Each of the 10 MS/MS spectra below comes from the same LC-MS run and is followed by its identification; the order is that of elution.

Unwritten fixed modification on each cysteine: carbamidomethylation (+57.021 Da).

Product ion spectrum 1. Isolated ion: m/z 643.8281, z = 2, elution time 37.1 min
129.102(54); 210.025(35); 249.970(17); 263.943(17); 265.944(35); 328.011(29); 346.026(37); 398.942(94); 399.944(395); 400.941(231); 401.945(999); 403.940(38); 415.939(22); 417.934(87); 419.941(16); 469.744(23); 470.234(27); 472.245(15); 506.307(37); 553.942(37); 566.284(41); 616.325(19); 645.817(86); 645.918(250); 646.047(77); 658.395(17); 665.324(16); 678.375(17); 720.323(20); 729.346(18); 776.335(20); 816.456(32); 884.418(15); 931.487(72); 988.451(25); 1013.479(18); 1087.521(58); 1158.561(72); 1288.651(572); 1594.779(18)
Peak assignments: 566.284 = y4 | 729.346 = y5 +Y | 988.451 = y7 +MQ | 1087.521 = y8 +V | 1158.561 = y9 +A | 884.418 = b7 | 129.102 = y1-H2O
Rank 1: KAVMQYYQQK
How sure: 90%
Elemental formula: C58H91N15O16S
Calculated mass: 1285.6489 Da
Mass error: -5.6 ppm
Share of listed intensity explained: 8%

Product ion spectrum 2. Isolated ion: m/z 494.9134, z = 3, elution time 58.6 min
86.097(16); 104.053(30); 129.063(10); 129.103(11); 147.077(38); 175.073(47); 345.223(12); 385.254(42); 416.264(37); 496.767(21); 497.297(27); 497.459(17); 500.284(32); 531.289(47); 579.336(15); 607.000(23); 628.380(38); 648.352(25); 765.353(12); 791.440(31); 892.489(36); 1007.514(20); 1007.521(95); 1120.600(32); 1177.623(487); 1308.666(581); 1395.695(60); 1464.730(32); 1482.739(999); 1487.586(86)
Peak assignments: 385.254 = y3 +LPR | 500.284 = y4 +D | 628.380 = y5 +K | 791.440 = y6 +Y | 892.489 = y7 +T | 1007.514 = y8 +D | 1120.600 = y9 +I | 1177.623 = y10 +G | 1308.666 = y11 +M | 1395.695 = y12 +S | 175.073 = b2 +SS | 147.077 = a2 | 86.097 = imm. L/I | 104.053 = imm. M
Rank 1: SSMGIDTYKDLPR
How sure: 98%
Elemental formula: C63H103N17O22S
Calculated mass: 1481.7184 Da
Mass error: -0.0 ppm
Share of listed intensity explained: 50%

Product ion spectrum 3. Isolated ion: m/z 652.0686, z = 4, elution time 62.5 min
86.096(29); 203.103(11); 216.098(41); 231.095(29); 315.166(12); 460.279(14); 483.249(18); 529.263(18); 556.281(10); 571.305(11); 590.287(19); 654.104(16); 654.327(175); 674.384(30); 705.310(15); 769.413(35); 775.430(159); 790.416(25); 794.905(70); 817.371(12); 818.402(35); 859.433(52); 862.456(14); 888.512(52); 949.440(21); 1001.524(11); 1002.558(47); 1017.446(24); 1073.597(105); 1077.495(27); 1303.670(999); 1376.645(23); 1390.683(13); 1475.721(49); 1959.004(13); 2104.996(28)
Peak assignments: 1376.645 = y11 | 1475.721 = y12 +V | 794.905 = y13++ +L | 859.433 = y14++ +E | 2104.996 = y18 | 216.098 = b2 +SQ | 315.166 = b3 +V | 817.371 = b8 | 1017.446 = b10 +AE | 483.249 = b5-H2O | 86.096 = imm. L/I
Rank 1: SQVSVSDNAELVENSVRYNEHTK
How sure: 90%
Elemental formula: C108H173N33O42
Calculated mass: 2604.2416 Da
Mass error: +1.4 ppm
Share of listed intensity explained: 16%
Probably co-isolated: TEANLTDVATLR (2+, m/z 652.34): 529.263 = b5 | 674.384 = y6 | 775.430 = y7 | 888.512 = y8 | 1002.558 = y9 | 1073.597 = y10

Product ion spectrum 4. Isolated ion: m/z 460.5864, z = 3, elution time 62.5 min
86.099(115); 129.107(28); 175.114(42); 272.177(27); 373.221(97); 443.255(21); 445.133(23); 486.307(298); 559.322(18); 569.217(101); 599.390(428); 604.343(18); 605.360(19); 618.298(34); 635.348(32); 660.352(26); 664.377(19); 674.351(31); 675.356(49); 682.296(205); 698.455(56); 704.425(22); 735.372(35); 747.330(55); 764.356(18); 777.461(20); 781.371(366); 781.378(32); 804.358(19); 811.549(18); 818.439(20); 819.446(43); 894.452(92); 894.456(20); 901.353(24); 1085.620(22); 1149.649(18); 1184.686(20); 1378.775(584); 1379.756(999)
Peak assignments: 373.221 = y3 +TPR | 486.307 = y4 +I | 599.390 = y5 +L | 698.455 = y6 +V | 811.549 = y7 +L | 569.217 = b5 | 682.296 = b6 +L | 781.371 = b7 +V | 894.452 = b8 +L | 1379.756 = precursor | 86.099 = imm. L/I
Rank 1: CAAHELVLITPR
How sure: 90%
Elemental formula: C60H102N18O17S
Calculated mass: 1378.7391 Da
Mass error: -1.3 ppm
Share of listed intensity explained: 67%
Species: Pseudomonas fluorescens

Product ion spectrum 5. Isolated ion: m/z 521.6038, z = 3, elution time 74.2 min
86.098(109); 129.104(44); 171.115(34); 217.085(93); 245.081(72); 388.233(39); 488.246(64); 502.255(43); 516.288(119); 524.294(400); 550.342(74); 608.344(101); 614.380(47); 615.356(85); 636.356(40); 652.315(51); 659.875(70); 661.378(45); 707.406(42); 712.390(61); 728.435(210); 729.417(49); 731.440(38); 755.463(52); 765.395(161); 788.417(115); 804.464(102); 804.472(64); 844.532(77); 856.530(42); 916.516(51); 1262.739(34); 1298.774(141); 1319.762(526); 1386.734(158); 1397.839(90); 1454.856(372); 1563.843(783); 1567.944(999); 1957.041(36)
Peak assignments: 388.233 = y3 +VNR | 516.288 = y4 +Q | 615.356 = y5 +V | 728.435 = y6 +L | 856.530 = y7 +K | 659.875 = y11++ | 245.081 = b2 +DE | 217.085 = a2 | 86.098 = imm. L/I
Rank 1: DEGYIEKLVQVNR
How sure: 90%
Elemental formula: C68H111N19O23
Calculated mass: 1561.8100 Da
Mass error: -13.1 ppm
Share of listed intensity explained: 15%
Species: Pseudomonas fluorescens

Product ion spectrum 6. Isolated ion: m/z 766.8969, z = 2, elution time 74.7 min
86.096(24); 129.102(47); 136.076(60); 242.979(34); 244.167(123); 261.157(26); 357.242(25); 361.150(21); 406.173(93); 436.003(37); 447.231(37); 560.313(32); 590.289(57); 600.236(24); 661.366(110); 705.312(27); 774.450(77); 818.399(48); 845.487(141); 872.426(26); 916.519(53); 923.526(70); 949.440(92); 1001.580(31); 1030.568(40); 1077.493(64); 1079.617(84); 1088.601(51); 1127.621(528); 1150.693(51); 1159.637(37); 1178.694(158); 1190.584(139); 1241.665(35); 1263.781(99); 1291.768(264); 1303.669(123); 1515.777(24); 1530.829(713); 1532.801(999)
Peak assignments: 261.157 = y2 +NK | 447.231 = y3 +W | 560.313 = y4 +L | 661.366 = y5 +T | 774.450 = y6 +I | 845.487 = y7 +A | 916.519 = y8 +A | 1030.568 = y9 +N | 1127.621 = y10 +P | 1241.665 = y11 +N | 406.173 = b4 | 872.426 = b9 | 129.102 = y1-H2O | 600.236 = b6-NH3 | 86.096 = imm. L/I | 136.076 = imm. Y
Rank 1: AGYNPNAAITLWNK
How sure: 99%
Elemental formula: C70H105N19O20
Calculated mass: 1531.7783 Da
Mass error: +0.6 ppm
Share of listed intensity explained: 29%
Probably co-isolated: VKILQMLDSAEQR (2+, m/z 765.91): 590.289 = y5 | 705.312 = y6 | 818.399 = y7 | 949.440 = y8 | 1077.493 = y9 | 1190.584 = y10 | 1303.669 = y11

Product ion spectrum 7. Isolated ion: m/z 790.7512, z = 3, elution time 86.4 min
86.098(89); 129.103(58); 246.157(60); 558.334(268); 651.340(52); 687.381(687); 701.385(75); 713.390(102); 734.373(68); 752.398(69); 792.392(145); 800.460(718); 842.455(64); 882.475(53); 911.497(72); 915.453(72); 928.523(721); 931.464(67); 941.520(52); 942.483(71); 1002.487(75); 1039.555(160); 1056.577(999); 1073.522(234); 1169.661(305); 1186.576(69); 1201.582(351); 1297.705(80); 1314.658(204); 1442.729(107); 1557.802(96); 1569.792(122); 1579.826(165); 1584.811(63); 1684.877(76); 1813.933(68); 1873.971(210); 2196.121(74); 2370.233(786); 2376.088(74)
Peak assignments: 246.157 = y2 +AR | 687.381 = y7 | 931.464 = y9 +ED | 1002.487 = y10 +A | 1073.522 = y11 +A | 1297.705 = b11 | 942.483 = b17++ | 2196.121 = b21 | 2370.233 = precursor | 86.098 = imm. L/I
Rank 1: NLERQVSKQTLAAEDAEAAVAR
How sure: 90%
Elemental formula: C98H168N32O36
Calculated mass: 2369.2299 Da
Mass error: +0.8 ppm
Share of listed intensity explained: 28%
Species: Pseudomonas fluorescens

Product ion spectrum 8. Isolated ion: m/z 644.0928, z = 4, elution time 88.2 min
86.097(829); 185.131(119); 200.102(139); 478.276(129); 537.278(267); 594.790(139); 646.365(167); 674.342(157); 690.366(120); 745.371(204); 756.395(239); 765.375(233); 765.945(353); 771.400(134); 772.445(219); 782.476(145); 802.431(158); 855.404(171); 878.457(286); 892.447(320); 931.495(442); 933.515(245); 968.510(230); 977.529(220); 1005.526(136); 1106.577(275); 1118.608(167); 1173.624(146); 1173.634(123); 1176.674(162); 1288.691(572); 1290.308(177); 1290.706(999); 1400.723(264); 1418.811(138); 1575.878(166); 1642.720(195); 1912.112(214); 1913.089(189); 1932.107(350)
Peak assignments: 537.278 = y5 | 674.342 = y6 +H | 745.371 = y7 +A | 594.790 = y12++ | 1400.723 = y14 +LV | 185.131 = b2 +IA | 478.276 = b5 +HGV | 931.495 = b10 | 1173.624 = b12 +LE | 86.097 = imm. L/I
Rank 1: IAHGVPLGGELELVDGGTLAHSFAGR
How sure: 90%
Elemental formula: C114H181N33O35
Calculated mass: 2572.3398 Da
Mass error: +0.9 ppm
Share of listed intensity explained: 27%
Species: Pseudomonas fluorescens

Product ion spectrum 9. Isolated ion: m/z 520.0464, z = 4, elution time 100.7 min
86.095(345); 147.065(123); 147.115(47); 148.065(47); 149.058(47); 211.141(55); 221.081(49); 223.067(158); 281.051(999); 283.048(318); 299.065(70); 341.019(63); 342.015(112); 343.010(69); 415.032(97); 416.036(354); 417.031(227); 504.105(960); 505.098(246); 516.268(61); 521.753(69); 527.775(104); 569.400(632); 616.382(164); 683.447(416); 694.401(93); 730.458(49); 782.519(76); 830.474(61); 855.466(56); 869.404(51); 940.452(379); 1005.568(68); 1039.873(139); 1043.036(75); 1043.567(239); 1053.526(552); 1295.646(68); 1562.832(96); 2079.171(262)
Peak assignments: 147.115 = y1 +K | 569.400 = y5 | 683.447 = y6 +N | 782.519 = y7 +V | 869.404 = b7 | 940.452 = b8 +A | 1053.526 = b9 +L | 1295.646 = b11 +LE | 86.095 = imm. L/I
Rank 1: LFQDHDLALLEVNPLVIK
How sure: 90%
Elemental formula: C97H157N23O27
Calculated mass: 2076.1619 Da
Mass error: -2.6 ppm
Share of listed intensity explained: 32%
Species: Pseudomonas fluorescens

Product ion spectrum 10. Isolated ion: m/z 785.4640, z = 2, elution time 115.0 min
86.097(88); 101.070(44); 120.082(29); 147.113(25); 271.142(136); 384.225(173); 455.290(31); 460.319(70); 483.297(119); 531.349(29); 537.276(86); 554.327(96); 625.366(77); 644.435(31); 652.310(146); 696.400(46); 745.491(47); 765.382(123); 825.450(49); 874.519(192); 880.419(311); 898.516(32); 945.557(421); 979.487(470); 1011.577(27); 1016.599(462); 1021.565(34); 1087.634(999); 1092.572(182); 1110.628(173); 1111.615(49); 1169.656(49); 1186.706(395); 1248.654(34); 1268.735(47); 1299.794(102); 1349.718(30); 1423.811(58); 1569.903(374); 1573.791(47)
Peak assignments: 147.113 = y1 +K | 460.319 = y4 +SLI | 531.349 = y5 +A | 644.435 = y6 +I | 745.491 = y7 +T | 874.519 = y8 +E | 945.557 = y9 +A | 1016.599 = y10 +A | 1087.634 = y11 +A | 1186.706 = y12 +V | 1299.794 = y13 +L | 271.142 = b3 +AAQ | 384.225 = b4 +L | 483.297 = b5 +V | 554.327 = b6 +A | 625.366 = b7 +A | 696.400 = b8 +A | 825.450 = b9 +E | 1110.628 = b12 +TIA | 1423.811 = b15 +SLI | 1169.656 = y12-NH3 | 1021.565 = b11-H2O | 86.097 = imm. L/I | 101.070 = imm. Q
Rank 1: AAQLVAAAETIASLIK
How sure: 99%
Elemental formula: C70H124N18O22
Calculated mass: 1568.9138 Da
Mass error: -0.2 ppm
Share of listed intensity explained: 66%

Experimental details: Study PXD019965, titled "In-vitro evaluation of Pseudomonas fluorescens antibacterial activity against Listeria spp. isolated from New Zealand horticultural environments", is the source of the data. Sampled organism(s): Pseudomonas fluorescens. Sample details: material: cells; medium: BHI broth; time: 24 h growth; extract: whole-cell lysate, tryptic digest. Digestion was done with trypsin. Instrument of acquisition: TripleTOF 6600.